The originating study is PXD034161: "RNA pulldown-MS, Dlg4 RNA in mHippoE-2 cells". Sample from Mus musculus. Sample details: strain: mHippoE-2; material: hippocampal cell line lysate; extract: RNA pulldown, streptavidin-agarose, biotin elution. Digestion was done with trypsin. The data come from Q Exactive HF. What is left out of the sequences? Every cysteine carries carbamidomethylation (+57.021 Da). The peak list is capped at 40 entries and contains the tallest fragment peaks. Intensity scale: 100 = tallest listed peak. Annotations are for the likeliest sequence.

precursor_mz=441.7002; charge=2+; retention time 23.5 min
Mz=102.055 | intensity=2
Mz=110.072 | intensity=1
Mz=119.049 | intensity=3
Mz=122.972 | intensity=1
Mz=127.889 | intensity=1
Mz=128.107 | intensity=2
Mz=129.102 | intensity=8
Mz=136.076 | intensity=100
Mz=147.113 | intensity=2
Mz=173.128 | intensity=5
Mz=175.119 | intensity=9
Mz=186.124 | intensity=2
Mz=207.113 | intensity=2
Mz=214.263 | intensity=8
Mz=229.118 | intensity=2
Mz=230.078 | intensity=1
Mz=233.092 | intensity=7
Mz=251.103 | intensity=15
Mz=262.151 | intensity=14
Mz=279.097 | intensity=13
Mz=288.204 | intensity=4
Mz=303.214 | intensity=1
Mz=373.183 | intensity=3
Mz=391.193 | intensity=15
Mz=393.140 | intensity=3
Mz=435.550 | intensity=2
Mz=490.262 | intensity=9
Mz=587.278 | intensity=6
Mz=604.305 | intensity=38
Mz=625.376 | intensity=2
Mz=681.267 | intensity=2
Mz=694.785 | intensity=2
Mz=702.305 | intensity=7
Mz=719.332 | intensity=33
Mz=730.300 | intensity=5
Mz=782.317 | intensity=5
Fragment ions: 175.12 (y1 +R); 262.15 (y2 +S); 391.19 (y3 +E); 490.26 (y4 +V); 604.31 (y5 +N); 719.33 (y6 +D); 279.10 (b2 +YD); 393.14 (b3 +N); 373.18 (y3-H2O); 587.28 (y5-NH3); 702.31 (y6-NH3); 251.10 (a2); 229.12 (internal VE); 230.08 (internal DN); 102.06 (imm. E); 136.08 (imm. Y)
What it could be:
1. YDNVESR: confident
Elemental formula: C36H55N11O15
Monoisotopic mass: 881.3879 Da
Mass error: -2.3 ppm
Intensity explained: 81%
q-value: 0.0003
Protein's organism: Mus musculus
Observed mass: 881.386 Da
Residues whose order the peaks leave open: none